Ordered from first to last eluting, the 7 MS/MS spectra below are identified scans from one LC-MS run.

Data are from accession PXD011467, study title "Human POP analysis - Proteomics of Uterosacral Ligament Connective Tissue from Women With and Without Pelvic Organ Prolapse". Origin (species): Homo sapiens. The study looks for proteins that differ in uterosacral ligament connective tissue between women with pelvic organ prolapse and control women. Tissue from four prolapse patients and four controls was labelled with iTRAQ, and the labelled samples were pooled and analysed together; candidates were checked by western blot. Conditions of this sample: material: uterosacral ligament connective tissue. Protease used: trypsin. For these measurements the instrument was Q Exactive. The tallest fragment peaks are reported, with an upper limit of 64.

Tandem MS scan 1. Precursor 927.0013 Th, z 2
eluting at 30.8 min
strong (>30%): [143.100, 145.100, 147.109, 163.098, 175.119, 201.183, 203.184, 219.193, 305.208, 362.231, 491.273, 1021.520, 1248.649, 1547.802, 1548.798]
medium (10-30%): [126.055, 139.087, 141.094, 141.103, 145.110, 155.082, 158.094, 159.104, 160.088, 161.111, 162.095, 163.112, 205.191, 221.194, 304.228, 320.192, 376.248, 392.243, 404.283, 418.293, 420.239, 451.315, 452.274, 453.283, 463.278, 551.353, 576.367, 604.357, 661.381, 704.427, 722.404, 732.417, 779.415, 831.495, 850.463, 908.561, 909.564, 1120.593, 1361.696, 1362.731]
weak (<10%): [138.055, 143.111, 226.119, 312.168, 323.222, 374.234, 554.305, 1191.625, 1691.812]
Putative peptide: (itraq8)-GEIGAVGNAGPAGPAGPR via the M+1 peak
Conf.: firm
Other contenders: none
Modifications: an iTRAQ 8-plex tag on the N-terminus; Observed mass: 1851.988 Da (M+1 peak)
Annotated peaks:
491.273 b2
362.231 b1
175.119 y1
1248.649 y15
1021.520 y12
661.381 b4
463.278 a2
732.417 b5
604.357 b3
779.415 y9
722.404 y8
831.495 b6
1120.593 y13
576.367 a3
850.463 y10
158.094 y1-NH3
704.427 a5
312.168 y3-NH3
226.119 int(AGP)
1191.625 y14
554.305 y6

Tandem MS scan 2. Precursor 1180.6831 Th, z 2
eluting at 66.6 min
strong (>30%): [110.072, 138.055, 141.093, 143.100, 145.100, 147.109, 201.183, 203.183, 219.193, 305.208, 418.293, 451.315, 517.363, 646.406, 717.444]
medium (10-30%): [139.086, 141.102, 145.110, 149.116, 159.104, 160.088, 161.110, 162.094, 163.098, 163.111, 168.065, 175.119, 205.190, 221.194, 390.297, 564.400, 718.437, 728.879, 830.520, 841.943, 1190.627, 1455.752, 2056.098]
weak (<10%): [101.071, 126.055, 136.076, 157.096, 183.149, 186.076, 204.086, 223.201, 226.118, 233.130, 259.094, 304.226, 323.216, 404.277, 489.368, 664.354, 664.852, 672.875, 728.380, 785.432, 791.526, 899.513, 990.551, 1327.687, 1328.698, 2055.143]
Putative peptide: (itraq8)-LVEALC(cam)AEHQINLIK(itraq8) via the M+1 peak
Conf.: firm
Other contenders: none
Modifications: an iTRAQ 8-plex tag on the N-terminus, carbamidomethylation on C6 and an iTRAQ 8-plex tag on K15; Observed mass: 2359.352 Da (M+1 peak)
Annotated peaks:
418.293 b1
451.315 y1
110.072 imm(H)
717.444 b4
646.406 b3
517.363 b2
1190.627 b8
830.520 b5
564.400 y2
390.297 a1
841.943 b12++
728.879 b10++ isotope
1455.752 b10
990.551 b6
728.380 b10++
1328.698 b9 isotope
791.526 y4
1327.687 b9
664.852 b9++ isotope
489.368 a2
664.354 b9++
101.071 imm(Q)

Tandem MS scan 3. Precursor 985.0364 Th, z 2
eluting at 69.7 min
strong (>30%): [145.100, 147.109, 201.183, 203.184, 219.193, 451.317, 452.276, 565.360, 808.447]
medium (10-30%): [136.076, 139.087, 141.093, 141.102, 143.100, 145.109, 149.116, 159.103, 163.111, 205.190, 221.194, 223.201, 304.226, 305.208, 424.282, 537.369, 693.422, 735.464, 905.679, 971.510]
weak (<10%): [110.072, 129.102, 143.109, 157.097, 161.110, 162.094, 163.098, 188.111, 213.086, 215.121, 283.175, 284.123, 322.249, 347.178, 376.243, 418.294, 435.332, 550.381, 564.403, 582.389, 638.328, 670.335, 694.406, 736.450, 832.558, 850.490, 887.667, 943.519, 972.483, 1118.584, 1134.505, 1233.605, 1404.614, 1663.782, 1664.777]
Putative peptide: (itraq8)-FLQDYFDGNLK(itraq8) via the M+1 peak
Conf.: firm
Other contenders: none
Modifications: an iTRAQ 8-plex tag on the N-terminus and an iTRAQ 8-plex tag on K11; Observed mass: 1968.058 Da (M+1 peak)
Annotated peaks:
452.276 b1
451.317 y1
808.447 b4
565.360 b2
424.282 a1
735.464 y4
693.422 b3
136.076 imm(Y)
537.369 a2
971.510 b5
564.403 y2
1233.605 b7
850.490 y5
943.519 a5
1118.584 b6
638.328 y8++

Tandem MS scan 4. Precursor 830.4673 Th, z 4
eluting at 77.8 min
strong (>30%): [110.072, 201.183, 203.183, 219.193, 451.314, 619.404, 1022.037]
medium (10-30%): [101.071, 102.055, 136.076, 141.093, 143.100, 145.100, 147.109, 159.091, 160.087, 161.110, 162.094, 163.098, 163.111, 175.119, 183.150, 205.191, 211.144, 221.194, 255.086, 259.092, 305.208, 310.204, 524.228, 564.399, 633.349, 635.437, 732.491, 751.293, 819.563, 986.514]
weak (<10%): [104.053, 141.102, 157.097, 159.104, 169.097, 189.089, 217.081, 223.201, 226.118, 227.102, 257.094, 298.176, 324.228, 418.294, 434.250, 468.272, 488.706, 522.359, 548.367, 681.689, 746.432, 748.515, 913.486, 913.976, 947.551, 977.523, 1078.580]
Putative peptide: (itraq8)-EQALSTLQLEHTSTQALVSELLPAK(itraq8) via the M+3 peak
Conf.: good
Other contenders: none
Modifications: an iTRAQ 8-plex tag on the N-terminus and an iTRAQ 8-plex tag on K25; Observed mass: 3317.840 Da (M+3 peak)
Annotated peaks:
451.314 y1
619.404 y3
110.072 imm(H)
1022.037 b16++
986.514 b15++
101.071 imm(Q)
102.055 imm(E)
310.204 y3++
633.349 b3
732.491 y4
1078.580 b17++
522.359 y2
913.486 b14-H2O++
913.976 b14-NH3++
324.228 int(LLP)
977.523 b15-H2O++
434.250 b1
746.432 b4

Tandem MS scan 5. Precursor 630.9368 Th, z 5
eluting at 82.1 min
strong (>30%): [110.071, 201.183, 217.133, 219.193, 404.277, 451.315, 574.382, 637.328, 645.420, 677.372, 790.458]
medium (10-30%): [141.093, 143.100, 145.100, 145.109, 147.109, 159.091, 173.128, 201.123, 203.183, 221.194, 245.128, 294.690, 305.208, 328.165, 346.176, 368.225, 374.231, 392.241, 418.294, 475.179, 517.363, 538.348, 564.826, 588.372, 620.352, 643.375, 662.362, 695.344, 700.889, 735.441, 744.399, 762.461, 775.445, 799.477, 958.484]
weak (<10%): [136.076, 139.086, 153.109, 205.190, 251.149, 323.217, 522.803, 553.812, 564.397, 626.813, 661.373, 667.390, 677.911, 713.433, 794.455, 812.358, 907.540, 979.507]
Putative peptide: (itraq8)-SLDGIPFTVDAGGLIHC(cam)IEDFHK(itraq8) via the M+1 peak
Conf.: firm
Other contenders: none
Modifications: an iTRAQ 8-plex tag on the N-terminus, carbamidomethylation on C17 and an iTRAQ 8-plex tag on K23; Observed mass: 3149.648 Da (M+1 peak)
Annotated peaks:
677.372 b4
451.315 y1
110.071 imm(H)
790.458 b5
620.352 b3
305.208 cleaved tag
294.690 y2++
588.372 y2
762.461 a5
392.241 b1
695.344 y8++
346.176 int(PFT)
368.225 y3++
328.165 int(PFT-H2O)
735.441 y3
958.484 y14++
626.813 y7++
979.507 y5

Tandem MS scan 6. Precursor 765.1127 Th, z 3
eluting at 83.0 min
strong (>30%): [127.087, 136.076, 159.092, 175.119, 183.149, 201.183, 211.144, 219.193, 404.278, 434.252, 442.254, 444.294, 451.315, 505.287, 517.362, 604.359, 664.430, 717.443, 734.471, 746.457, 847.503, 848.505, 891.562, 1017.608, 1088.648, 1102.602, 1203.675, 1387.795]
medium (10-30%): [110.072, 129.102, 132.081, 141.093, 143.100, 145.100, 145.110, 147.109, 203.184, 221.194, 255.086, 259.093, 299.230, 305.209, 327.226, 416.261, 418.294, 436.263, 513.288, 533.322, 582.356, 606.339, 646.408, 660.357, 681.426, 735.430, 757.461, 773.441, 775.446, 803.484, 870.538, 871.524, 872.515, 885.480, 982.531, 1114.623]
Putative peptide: (itraq8)-EVLEQAGAWIPLVMK(itraq8) via the M+1 peak
Conf.: good
Other contenders: none
Modifications: an iTRAQ 8-plex tag on the N-terminus and an iTRAQ 8-plex tag on K15; Observed mass: 2292.316 Da (M+1 peak)
Annotated peaks:
159.092 imm(W)
451.315 y1
434.252 b1
891.562 y5
1102.602 b8
305.209 cleaved tag
582.356 y2
533.322 b2
646.408 b3
681.426 y3
775.446 b4

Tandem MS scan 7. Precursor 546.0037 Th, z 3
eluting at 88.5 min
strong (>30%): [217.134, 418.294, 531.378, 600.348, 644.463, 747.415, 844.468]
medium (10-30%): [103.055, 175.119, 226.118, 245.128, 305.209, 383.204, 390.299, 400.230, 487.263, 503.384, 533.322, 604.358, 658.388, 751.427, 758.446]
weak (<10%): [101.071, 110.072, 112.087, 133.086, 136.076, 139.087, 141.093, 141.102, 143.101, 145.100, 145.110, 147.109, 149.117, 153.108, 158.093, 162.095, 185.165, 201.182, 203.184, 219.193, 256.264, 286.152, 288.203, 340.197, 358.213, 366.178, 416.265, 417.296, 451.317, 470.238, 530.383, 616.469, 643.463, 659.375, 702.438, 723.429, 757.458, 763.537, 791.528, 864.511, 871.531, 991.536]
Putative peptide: (itraq8)-LLLFPFLSPQR via the M+1 peak
Conf.: firm
Other contenders: none
Modifications: an iTRAQ 8-plex tag on the N-terminus; Observed mass: 1634.989 Da (M+1 peak)
Annotated peaks:
418.294 b1
531.378 b2
644.463 b3
844.468 y7
217.134 int(FP-CO)
600.348 y5
747.415 y6
487.263 y4
175.119 y1
245.128 int(FP)
383.204 y3-NH3
400.230 y3
226.118 int(PQ)
503.384 a2
390.299 a1
791.528 b4
616.469 a3
470.238 y4-NH3
158.093 y1-NH3
286.152 y2-NH3
358.213 int(LFP)
101.071 imm(Q)
112.087 imm(R-NH3)
991.536 y8
763.537 a4